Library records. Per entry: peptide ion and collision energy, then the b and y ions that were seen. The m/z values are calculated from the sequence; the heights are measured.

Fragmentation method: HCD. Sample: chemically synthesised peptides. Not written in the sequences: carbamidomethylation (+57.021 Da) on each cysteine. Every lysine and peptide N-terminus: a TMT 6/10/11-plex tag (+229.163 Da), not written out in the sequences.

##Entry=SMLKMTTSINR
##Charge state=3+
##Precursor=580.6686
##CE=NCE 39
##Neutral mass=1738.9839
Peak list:
175.119 100 y1;
289.162 8 y2;
317.202 22 b1;
402.246 5 y3;
448.243 16 b2;
459.796 46 b4²⁺;
489.278 8 y4;
525.316 30 b5²⁺;
561.327 16 b3;
575.840 30 b6²⁺;
590.326 24 y5;
626.364 27 b7²⁺;
646.882 14 y9²⁺;
669.880 59 b8²⁺;
691.373 14 y6;
712.402 22 y10²⁺;
726.422 11 b9²⁺;
783.443 41 b10²⁺;
822.414 16 y7
$$$$

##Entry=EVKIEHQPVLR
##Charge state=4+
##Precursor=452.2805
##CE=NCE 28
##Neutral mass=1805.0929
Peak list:
175.119 7 y1;
242.666 16 y4²⁺;
288.203 6 y2;
306.695 1 y5²⁺;
375.224 4 y6²⁺;
387.271 5 y3;
398.913 23 b6³⁺;
408.273 6 b3²⁺;
441.599 85 b7³⁺;
464.815 9 b4²⁺;
484.324 100 y4;
506.973 2 b9³⁺;
529.337 53 b5²⁺;
544.668 1 b10³⁺;
597.866 81 b6²⁺;
612.383 6 y5;
661.895 10 b7²⁺
$$$$

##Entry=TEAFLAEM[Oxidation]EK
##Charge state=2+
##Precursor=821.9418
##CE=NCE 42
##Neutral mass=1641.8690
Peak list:
331.218 46 b1;
376.276 55 y1;
460.260 100 b2;
505.318 27 y2;
531.298 100 b3;
652.354 2 y3;
678.366 91 b4;
791.450 48 b5;
852.433 1 y5;
862.487 34 b6;
991.530 19 b7
$$$$

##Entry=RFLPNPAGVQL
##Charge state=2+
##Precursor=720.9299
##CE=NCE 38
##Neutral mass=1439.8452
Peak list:
132.102 6 y1;
260.160 11 y2;
386.271 8 b1;
429.263 26 b5²⁺;
477.790 29 b6²⁺;
513.308 35 b7²⁺;
533.340 5 b2;
541.819 100 b8²⁺;
584.340 8 y6;
591.353 25 b9²⁺;
646.424 12 b3;
655.383 17 b10²⁺;
743.477 1 b4;
795.436 2 y8;
857.519 28 b5;
954.572 1 b6;
1025.609 6 b7;
1082.631 20 b8;
1181.699 6 b9
$$$$

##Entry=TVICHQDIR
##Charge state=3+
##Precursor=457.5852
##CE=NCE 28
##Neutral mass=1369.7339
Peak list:
175.119 6 y1;
288.203 76 y2;
331.218 2 b1;
334.677 9 y5²⁺;
403.230 9 y3;
414.693 5 y6²⁺;
420.734 10 b5²⁺;
430.286 18 b2;
484.763 10 b6²⁺;
520.769 1 y8²⁺;
531.289 22 y4;
542.276 100 b7²⁺;
543.370 25 b3;
598.818 2 b8²⁺;
668.347 13 y5;
703.401 18 b4;
828.378 5 y6;
840.460 2 b5
$$$$

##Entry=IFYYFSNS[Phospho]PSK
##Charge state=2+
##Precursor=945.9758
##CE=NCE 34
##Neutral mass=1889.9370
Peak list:
343.254 44 b1;
376.276 24 y1;
463.308 6 y2;
490.323 29 b2;
560.361 100 y3;
653.386 27 b3;
816.449 22 b4;
963.518 12 b5;
1050.550 8 b6;
1075.502 3 y7;
1164.593 5 b7;
1238.566 2 y8
$$$$

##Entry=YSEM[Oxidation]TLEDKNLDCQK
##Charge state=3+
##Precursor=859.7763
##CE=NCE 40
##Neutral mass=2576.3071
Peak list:
376.276 61 y1;
393.234 58 b1;
480.266 33 b2;
504.334 21 y2;
609.308 44 b3;
664.365 100 y3;
682.392 72 y7²⁺;
739.906 16 y8²⁺;
756.344 3 b4;
779.392 42 y4;
804.427 9 y9²⁺;
843.426 4 b10²⁺;
857.391 3 b5;
860.969 42 y10²⁺;
892.476 23 y5;
911.493 12 y11²⁺;
970.475 3 b6;
1006.519 27 y6;
1099.518 5 b7;
1214.545 4 b8;
1363.777 5 y7;
1478.804 4 y8
$$$$

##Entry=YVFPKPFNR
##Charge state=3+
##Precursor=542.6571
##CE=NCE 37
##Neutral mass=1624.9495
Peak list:
175.119 39 y1;
289.162 2 y2;
393.234 32 b1;
492.302 39 b2;
494.301 33 y6²⁺;
533.283 22 y4;
547.344 100 b5²⁺;
567.835 27 y7²⁺;
617.369 29 y8²⁺;
639.370 33 b3;
669.405 9 b7²⁺;
726.426 29 b8²⁺;
736.423 71 b4;
890.541 3 y5;
987.594 39 y6;
1134.662 14 y7;
1233.731 5 y8
$$$$

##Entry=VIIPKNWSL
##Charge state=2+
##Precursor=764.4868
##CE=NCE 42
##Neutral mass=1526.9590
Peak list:
329.239 93 b1;
442.323 100 b2;
505.362 6 b5²⁺;
555.407 57 b3;
562.384 14 b6²⁺;
652.460 1 b4;
655.423 3 b7²⁺;
698.939 3 b8²⁺;
876.514 6 y5;
973.567 67 y6;
1086.651 8 y7;
1199.735 6 y8
$$$$

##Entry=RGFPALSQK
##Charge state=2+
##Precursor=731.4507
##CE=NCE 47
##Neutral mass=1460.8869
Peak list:
344.211 11 b4²⁺;
376.276 100 y1;
379.729 11 b5²⁺;
386.271 75 b1;
443.293 21 b2;
504.334 25 y2;
590.361 18 b3;
591.366 59 y3;
687.414 6 b4;
704.450 23 y4;
758.451 15 b5;
775.488 12 y5;
871.535 9 b6;
872.540 46 y6;
958.567 10 b7;
1076.630 14 y8;
1086.626 10 b8
$$$$

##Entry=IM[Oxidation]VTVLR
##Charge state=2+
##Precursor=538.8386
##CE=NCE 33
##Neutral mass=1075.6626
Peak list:
175.119 100 y1;
288.203 4 y2;
343.254 28 b1;
387.271 4 y3;
488.319 3 y4;
490.290 4 b2;
587.388 5 y5;
589.358 3 b3;
690.406 7 b4;
734.423 4 y6;
789.474 12 b5;
902.558 6 b6
$$$$